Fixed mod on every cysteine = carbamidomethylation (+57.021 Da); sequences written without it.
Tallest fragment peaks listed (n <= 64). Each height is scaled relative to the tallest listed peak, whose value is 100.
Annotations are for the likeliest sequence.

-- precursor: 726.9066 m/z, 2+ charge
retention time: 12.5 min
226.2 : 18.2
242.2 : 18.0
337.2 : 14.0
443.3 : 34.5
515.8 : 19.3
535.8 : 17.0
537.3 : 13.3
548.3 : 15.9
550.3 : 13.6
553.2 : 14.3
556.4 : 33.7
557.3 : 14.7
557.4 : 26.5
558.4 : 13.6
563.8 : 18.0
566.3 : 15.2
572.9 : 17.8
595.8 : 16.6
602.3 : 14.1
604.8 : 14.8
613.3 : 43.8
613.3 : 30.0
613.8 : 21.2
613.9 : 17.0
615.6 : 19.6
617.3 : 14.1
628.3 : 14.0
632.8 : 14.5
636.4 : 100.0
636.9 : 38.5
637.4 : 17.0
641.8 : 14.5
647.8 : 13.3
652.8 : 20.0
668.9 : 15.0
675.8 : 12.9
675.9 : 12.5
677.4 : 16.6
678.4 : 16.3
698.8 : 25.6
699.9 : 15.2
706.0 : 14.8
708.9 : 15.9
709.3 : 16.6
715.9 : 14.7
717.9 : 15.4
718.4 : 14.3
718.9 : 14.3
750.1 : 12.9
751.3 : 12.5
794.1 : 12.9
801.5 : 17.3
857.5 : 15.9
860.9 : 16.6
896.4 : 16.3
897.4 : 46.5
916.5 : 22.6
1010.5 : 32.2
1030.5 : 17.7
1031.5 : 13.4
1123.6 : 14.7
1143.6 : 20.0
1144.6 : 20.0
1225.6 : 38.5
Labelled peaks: b4 443.3, y4 537.3, b5 556.4, b5 13C 557.3, b6 or y11^2+ 613.3, b12^2+ 636.4, y12^2+ 677.4, precursor-18^2+ 717.9, b8 801.5, y8 897.4, b9 916.5, y9 1010.5, b10 1030.5, b10 13C 1031.5, b11 1143.6, y11 1225.6
Proposed peptide: VKSKIGSTDNIKY
ID confidence: 0.99
Modifications: none
Formula: C64H109N17O21
Theoretical neutral mass: 1451.7984 Da
Explained intensity: 37%
Bond coverage: 9 of 12
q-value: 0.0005
Measured neutral mass: 1451.799 Da
Order not shown by the fragments: S3-K4, G6-T8

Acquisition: Organism of origin: Homo sapiens. Sample conditions: material: neural retina; clinical group: healthy (no visual impairment). The digesting enzyme was chymotrypsin. Tandem mass spectra were obtained on timsTOF Pro 2. Low-resolution MS/MS; allow 0.5 m/z on fragment masses.